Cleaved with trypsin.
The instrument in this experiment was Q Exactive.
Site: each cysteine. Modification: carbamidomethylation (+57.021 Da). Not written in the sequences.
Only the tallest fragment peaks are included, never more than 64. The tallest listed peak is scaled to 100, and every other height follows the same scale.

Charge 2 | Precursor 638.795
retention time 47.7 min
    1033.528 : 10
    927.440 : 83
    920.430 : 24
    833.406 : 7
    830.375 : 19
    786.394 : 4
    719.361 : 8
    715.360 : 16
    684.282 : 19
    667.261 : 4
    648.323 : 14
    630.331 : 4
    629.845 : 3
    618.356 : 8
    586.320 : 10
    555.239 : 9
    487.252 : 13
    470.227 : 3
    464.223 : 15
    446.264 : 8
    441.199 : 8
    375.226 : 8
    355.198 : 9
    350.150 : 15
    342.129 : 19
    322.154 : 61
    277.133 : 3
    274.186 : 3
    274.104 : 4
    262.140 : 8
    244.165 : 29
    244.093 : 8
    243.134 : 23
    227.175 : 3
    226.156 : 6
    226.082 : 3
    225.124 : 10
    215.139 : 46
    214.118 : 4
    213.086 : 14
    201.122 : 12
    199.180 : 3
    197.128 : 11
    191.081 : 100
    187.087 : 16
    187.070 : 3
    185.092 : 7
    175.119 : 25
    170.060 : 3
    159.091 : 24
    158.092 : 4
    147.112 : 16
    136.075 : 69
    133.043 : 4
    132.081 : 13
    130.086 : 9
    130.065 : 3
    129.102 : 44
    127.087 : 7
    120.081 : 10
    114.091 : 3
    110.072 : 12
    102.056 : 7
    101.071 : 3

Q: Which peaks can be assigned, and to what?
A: 147.112 -> y1 +K, 244.165 -> y2 +P, 487.252 -> y4 +NE, 586.320 -> y5 +V, 715.360 -> y6 +E, 927.440 -> y8 +PD, 464.223 -> y8^2, 350.150 -> b2 +YW, 129.102 -> y1-18, 130.086 -> y1-17, 226.156 -> y2-18, 355.198 -> y3-18, 470.227 -> y4-17, 322.154 -> a2, 185.092 -> internal-PD-28, 213.086 -> internal-PD, 214.118 -> internal-VN, 226.082 -> internal-NE-18, 244.093 -> internal-NE, 342.129 -> internal-PDE, 441.199 -> internal-PDEV, 555.239 -> internal-PDEVN, 684.282 -> internal-PDEVNE, 102.056 -> imm E, 136.075 -> imm Y, 159.091 -> imm W

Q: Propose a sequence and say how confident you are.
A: YWPDEVNEPK
Assignment confidence: confident

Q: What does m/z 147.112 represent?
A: m/z 147.112: y1, the last residue (K), charge 1+.

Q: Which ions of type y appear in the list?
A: y1, y2, y4, y5, y6 and y8.

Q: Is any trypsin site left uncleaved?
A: No, none.

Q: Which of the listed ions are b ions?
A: b2.